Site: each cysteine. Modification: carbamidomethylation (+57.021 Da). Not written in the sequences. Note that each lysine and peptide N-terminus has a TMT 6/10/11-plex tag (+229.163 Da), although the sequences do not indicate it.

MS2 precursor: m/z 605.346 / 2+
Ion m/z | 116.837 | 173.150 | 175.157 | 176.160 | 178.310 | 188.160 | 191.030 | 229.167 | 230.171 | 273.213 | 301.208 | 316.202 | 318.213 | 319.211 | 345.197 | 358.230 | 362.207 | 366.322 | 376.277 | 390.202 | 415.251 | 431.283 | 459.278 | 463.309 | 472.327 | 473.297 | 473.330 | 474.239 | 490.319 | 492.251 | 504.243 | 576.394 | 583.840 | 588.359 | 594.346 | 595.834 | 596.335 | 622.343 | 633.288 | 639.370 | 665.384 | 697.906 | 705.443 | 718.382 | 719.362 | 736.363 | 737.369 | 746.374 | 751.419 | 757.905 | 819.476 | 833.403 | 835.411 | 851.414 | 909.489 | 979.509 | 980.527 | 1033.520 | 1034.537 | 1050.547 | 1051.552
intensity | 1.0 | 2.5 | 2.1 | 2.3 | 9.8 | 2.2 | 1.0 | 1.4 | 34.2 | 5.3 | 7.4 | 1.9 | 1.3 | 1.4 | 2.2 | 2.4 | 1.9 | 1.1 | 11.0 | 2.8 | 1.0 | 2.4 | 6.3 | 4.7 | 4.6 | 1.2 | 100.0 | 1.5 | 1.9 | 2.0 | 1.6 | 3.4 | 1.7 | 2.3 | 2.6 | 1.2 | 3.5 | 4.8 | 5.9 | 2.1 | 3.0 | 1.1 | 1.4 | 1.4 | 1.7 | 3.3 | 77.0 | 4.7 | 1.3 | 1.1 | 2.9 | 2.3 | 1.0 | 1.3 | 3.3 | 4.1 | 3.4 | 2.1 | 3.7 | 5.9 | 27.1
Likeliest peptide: AGTYDPK
Confidence in the match: secure
Runners-up: nothing close
Modifications: only the fixed ones
Matched intensity: 65%
Bond coverage: 6 of 6
Stretches of unproven order: none
Peak assignments:
- 376.277: y1
- 473.330: y2
- 588.359: y3
- 751.419: y4
- 909.489: y6
- 301.208: b1
- 358.230: b2
- 459.278: b3
- 622.343: b4
- 737.369: b5
- 719.362: b5-H2O
- 273.213: a1
- 431.283: a3
- 594.346: a4
- 230.171: tag ion

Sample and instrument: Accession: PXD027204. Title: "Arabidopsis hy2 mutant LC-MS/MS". Derived from Arabidopsis thaliana. Recorded for this sample: strain: Col-4; material: seedlings; genotype: wild type; medium: half-strength Murashige and Skoog, 1% sucrose, agar; fraction: 5. Enzymatic digestion was performed using trypsin. Instrument = Orbitrap Fusion Lumos; fragmentation = HCD.